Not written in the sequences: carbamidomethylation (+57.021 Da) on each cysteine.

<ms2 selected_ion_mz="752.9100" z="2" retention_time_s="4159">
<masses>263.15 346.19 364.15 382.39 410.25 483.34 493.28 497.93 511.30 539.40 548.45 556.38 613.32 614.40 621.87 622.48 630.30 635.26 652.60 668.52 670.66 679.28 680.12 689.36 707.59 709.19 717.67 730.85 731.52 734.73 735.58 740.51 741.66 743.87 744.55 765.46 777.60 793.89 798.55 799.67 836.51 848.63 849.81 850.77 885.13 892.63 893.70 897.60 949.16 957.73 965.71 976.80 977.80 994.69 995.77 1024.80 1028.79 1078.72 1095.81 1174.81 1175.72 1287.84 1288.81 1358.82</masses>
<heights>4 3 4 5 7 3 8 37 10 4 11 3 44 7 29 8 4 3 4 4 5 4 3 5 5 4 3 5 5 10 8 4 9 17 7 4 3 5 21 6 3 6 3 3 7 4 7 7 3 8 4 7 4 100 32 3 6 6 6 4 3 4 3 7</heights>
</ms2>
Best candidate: FDFTPVGKPANIAK (0.99)
Modifications: none | Molecular formula: C71H109N17O19 | Calculated monoisotopic mass: 1503.8086 Da | Mass error: -2.1 ppm | Explained intensity: 69% | Bonds covered: 10 of 13 | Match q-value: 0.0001 | Source protein: Ribonuclease J 1 (rnj1, Q99V09) | Location: 167-180 | Observed mass: 1503.805 Da | Residues whose order the peaks leave open: F1-D2, P9-N11
Peak identities:
613.32	y6
741.66	y7 +K
798.55	y8 +G
897.60	y9 +V
994.69	y10 +P
497.93	y10++
1095.81	y11 +T
548.45	y11++
621.87	y12++ +F
263.15	b2 +FD
410.25	b3 +F
511.30	b4 +T
892.63	b8
1174.81	b11 +PAN
1287.84	b12 +I
1358.82	b13 +A
1078.72	y11-NH3
493.28	b4-H2O
689.36	b6-H2O
382.39	a3
483.34	a4
743.87	p-H2O++
614.40	y6 isotope
799.67	y8 isotope
995.77	y10 isotope
1175.72	b11 isotope
1288.81	b12 isotope

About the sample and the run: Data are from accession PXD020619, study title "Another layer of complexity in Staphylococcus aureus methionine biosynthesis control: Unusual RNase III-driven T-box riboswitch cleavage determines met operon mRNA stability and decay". Source species: Staphylococcus aureus subsp. aureus str. Newman. The protease used was trypsin. Spectra were acquired by CID fragmentation. Fragment masses are of low resolution, good to about 0.5 m/z.